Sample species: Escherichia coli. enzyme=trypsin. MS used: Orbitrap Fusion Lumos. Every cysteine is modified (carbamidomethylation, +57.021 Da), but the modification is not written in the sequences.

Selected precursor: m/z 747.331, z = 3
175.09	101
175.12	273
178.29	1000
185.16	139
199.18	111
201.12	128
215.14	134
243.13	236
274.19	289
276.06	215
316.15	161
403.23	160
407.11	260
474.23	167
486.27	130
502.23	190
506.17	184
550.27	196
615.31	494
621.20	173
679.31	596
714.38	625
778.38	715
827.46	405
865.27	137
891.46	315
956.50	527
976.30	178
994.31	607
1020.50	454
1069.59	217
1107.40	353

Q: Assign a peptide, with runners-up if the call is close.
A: CDMVDDEELLELVEM(ox)EVR
ID confidence: high
Not ruled out: none in contention

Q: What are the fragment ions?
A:
mz,ion
175.12,y1
215.14,int EL-CO
243.13,int EL
274.19,y2
276.06,b2
403.23,y3
407.11,b3
486.27,y4-CH4SO
506.17,b4
550.27,y4
615.31,y5-CH4SO
621.20,b5
679.31,y5
714.38,y6-CH4SO
778.38,y6
827.46,y7-CH4SO
865.27,b7
891.46,y7
956.50,y8-CH4SO
976.30,b8-H2O
994.31,b8
1020.50,y8
1069.59,y9-CH4SO
1107.40,b9

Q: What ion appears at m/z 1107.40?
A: The peak at m/z 1107.40 is the ion b9, which here means the first 9 residues (CDMVDDEEL), charge 1+.